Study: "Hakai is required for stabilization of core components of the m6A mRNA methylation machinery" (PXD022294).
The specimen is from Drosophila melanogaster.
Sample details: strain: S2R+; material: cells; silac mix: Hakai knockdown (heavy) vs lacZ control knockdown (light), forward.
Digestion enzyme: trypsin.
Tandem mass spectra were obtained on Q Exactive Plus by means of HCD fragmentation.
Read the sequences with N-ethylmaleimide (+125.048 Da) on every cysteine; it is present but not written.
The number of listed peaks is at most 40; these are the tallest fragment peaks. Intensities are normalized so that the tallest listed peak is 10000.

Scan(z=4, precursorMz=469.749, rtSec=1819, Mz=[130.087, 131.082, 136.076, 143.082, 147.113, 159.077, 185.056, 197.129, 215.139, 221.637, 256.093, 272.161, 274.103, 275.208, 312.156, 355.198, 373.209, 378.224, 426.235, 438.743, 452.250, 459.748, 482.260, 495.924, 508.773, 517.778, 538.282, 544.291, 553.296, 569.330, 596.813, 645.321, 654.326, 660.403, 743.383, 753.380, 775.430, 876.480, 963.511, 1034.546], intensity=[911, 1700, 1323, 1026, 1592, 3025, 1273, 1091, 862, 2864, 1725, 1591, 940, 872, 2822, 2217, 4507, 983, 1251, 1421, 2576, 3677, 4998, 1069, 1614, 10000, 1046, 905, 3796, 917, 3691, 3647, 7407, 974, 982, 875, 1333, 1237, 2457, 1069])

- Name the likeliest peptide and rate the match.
    TGLTPVDSAASTDEQKKK (99%)

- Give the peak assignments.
  147.113  y1
275.208  y2
660.403  y5
775.430  y6
876.480  y7
438.743  y7++
963.511  y8
482.260  y8++
1034.546  y9
517.778  y9++
553.296  y10++
596.813  y11++
654.326  y12++
159.077  b2
272.161  b3
373.209  b4
569.330  b6
130.087  y1-NH3
508.773  y9-H2O++
544.291  y10-H2O++
645.321  y12-H2O++
743.383  y14-H2O++
355.198  b4-H2O
452.250  b5-H2O
753.380  b8-H2O
131.082  a2
143.082  internal AA
197.129  internal PV
215.139  internal LT
256.093  internal DSA-H2O
274.103  internal DSA
312.156  internal PVD